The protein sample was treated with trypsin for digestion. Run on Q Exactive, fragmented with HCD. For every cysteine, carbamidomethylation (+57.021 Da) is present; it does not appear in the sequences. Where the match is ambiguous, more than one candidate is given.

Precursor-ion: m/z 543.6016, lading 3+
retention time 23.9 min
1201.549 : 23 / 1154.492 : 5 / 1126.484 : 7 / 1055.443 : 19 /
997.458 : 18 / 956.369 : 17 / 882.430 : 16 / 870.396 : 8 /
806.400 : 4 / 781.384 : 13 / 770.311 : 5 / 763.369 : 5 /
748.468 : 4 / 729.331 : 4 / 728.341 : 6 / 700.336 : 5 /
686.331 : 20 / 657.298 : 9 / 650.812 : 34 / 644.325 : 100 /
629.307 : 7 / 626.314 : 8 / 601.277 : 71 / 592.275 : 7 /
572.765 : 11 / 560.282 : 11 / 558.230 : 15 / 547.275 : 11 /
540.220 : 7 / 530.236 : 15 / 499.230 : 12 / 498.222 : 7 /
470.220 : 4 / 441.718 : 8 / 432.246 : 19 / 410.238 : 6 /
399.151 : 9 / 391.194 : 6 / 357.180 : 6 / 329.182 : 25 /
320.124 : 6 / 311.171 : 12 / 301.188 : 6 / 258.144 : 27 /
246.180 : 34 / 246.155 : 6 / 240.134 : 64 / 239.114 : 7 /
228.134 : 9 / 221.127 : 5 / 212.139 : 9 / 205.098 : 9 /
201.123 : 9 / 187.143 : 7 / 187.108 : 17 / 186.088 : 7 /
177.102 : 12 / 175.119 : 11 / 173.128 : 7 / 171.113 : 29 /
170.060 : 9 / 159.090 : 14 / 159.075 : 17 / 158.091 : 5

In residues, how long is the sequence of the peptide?
The peptide is 16 residues long.

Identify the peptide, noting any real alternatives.
GTVAVGFDTHPN[+0.9840]GEVK (99%)

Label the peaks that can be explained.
[(246.180, "y2"), (432.246, "y4"), (547.275, "y5"), (644.325, "y6"), (781.384, "y7"), (391.194, "y7++"), (882.430, "y8"), (441.718, "y8++"), (997.458, "y9"), (499.230, "y9++"), (572.765, "y10++"), (1201.549, "y11"), (601.277, "y11++"), (650.812, "y12++"), (686.331, "y13++"), (159.075, "b2"), (258.144, "b3"), (329.182, "b4"), (626.314, "y6-H2O"), (763.369, "y7-H2O"), (592.275, "y11-H2O++"), (240.134, "b3-H2O"), (311.171, "b4-H2O"), (410.238, "b5-H2O"), (301.188, "a4"), (171.113, "internal-VA"), (173.128, "internal-TV-CO"), (177.102, "internal-GF-CO"), (201.123, "internal-TV"), (205.098, "internal-GF"), (228.134, "internal-AVG"), (239.114, "internal-TH"), (320.124, "internal-GFD"), (399.151, "internal-PN[+0.9840]GE"), (498.222, "internal-PN[+0.9840]GEV")]

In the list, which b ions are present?
b2, b3 and b4.

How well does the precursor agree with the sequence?
theoretical_mz=543.6020; error=-0.8 ppm.

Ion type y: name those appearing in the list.
y2, y4, y5, y6, y7, y8, y9, y10, y11, y12 and y13.

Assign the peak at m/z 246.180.
It is y2 at m/z 246.180: the last 2 residues (VK), charge 1+.